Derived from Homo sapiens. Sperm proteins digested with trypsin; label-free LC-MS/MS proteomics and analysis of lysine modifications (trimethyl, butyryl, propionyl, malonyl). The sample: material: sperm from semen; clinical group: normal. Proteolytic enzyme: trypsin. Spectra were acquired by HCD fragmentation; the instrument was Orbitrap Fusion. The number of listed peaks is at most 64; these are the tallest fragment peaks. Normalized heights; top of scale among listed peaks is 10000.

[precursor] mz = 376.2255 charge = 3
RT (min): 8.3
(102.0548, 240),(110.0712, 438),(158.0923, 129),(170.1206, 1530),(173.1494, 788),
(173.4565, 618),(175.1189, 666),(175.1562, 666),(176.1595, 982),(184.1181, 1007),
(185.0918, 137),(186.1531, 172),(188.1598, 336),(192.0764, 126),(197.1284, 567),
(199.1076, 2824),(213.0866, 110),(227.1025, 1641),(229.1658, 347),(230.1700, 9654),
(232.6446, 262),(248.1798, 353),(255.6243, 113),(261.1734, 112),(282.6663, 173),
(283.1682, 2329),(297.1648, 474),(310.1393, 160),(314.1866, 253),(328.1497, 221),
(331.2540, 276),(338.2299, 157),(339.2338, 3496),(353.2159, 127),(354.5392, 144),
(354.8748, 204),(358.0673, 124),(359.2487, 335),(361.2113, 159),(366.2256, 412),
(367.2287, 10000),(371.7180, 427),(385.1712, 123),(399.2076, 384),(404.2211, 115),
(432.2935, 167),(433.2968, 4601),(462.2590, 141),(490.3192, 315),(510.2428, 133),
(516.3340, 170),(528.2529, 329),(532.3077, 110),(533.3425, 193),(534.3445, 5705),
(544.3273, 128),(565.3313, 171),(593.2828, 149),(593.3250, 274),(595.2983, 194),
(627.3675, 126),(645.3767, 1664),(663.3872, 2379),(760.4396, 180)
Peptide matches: none found